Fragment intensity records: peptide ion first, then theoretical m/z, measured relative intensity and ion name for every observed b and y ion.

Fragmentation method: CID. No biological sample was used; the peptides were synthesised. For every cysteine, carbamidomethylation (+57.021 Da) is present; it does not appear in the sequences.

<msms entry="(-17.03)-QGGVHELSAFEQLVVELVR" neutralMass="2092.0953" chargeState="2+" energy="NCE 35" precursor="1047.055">
<mz>325.151 387.271 431.706 462.210 505.241 516.314 542.822 569.762 591.252 615.382 616.356 633.791 651.874 690.333 695.390 704.336 714.451 739.867 751.932 789.402 791.368 816.454 827.535 853.923 862.405 884.983 910.465 934.517 955.594 959.999 963.028 991.539 1009.474 1084.636 1138.516 1231.704 1266.575 1302.742 1379.659 1389.774 1478.727 1502.858 1577.796 1631.900 1706.838 1768.959 1819.922 1918.991</mz>
<abundance>20 80 60 420 40 210 80 50 599 230 140 40 50 40 50 380 260 100 100 60 250 50 230 70 160 260 150 310 270 140 999 380 240 370 180 500 140 440 160 829 140 430 100 200 60 10 30 40</abundance>
<annotation>"b4" "y3" "b9 2+" "b5" "b10 2+" "y4" "y9 2+" "b11 2+" "b6" "y5" "y10 2+" "b12 2+" "y11 2+" "b13 2+" "y12 2+" "b7" "y6" "b14 2+" "y13 2+" "b15 2+" "b8" "y14 2+" "y7" "b16 2+" "b9" "y15 2+" "b17 2+" "y16 2+" "y8" "b18 2+" "y17 2+" "y18 2+" "b10" "y9" "b11" "y10" "b12" "y11" "b13" "y12" "b14" "y13" "b15" "y14" "b16" "y15" "b17" "b18"</annotation>
</msms>

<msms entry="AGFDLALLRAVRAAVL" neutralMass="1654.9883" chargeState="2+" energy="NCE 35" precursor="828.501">
<mz>391.161 504.245 514.798 529.346 541.364 564.332 575.282 576.882 628.414 633.424 642.383 677.901 688.366 690.938 699.451 713.420 762.954 764.472 792.983 801.451 855.552 957.552 968.636 1028.589 1127.657</mz>
<abundance>34 45 23 68 23 23 45 159 79 999 125 45 45 45 227 182 272 102 23 45 23 79 11 45 68</abundance>
<annotation>"b4" "b5" "b10 2+" "y5" "y10 2+" "b11 2+" "b6" "y11 2+" "y6" "y12 2+" "b12 2+" "b13 2+" "b7" "y13 2+" "y7" "b14 2+" "b15 2+" "y14 2+" "y15 2+" "b8" "y8" "b9" "y9" "b10" "b11"</annotation>
</msms>

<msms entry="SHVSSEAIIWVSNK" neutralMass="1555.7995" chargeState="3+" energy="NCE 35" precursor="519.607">
<mz>249.619 261.156 317.171 348.188 349.659 373.713 406.201 430.255 447.256 462.743 465.774 498.231 555.783 605.317 617.327 627.273 633.336 648.833 666.862 698.310 705.854 746.420 811.394 924.479</mz>
<abundance>20 90 130 180 70 430 400 90 260 999 40 30 370 420 20 40 609 370 230 240 50 240 480 130</abundance>
<annotation>"b5 2+" "y2" "y5 2+" "y3" "b7 2+" "y6 2+" "b8 2+" "y7 2+" "y4" "b9 2+" "y8 2+" "b5" "b10 2+" "b11 2+" "y11 2+" "b6" "y5" "b12 2+" "y12 2+" "b7" "b13 2+" "y6" "b8" "b9"</annotation>
</msms>